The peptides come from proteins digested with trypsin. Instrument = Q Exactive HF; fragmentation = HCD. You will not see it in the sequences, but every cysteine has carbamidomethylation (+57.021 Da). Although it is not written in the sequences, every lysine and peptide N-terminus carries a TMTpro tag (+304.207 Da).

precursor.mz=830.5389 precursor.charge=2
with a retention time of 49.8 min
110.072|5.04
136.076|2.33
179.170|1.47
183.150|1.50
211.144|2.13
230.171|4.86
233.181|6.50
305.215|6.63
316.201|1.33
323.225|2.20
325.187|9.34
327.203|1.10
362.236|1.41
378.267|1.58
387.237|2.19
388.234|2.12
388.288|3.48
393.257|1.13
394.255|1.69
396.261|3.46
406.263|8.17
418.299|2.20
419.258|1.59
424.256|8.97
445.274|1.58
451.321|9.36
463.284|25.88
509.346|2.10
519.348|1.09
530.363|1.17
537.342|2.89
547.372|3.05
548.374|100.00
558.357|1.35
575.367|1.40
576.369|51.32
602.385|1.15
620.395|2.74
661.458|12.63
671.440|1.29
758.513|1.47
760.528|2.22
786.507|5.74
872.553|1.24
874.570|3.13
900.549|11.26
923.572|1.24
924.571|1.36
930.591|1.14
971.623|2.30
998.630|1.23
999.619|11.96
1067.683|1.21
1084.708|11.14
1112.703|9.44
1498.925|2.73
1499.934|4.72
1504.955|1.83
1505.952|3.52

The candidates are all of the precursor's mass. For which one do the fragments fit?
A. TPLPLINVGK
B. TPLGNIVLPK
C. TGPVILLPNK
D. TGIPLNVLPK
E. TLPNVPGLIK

D; TGIPLNVLPK.

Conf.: 0.99
Identified fragments:
548.37: y2+
576.37: b3+
463.28: b2+
661.46: y3+
999.62: b7+
900.55: b6+
1084.71: y7+
1112.70: b8+
451.32: y1+
325.19: int PLN
424.26: int PLNV
406.26: b1+
305.22: intact tag
786.51: b5+
874.57: y5+
537.34: int PLNVL
971.62: a7+
760.53: y4+
211.14: int IP
445.27: b2-H2O+
378.27: a1+
183.15: int IP-CO
758.51: a5+
558.36: b3-H2O+
872.55: a6+
1067.68: y7-NH3+
530.36: y2-H2O+
327.20: int LNV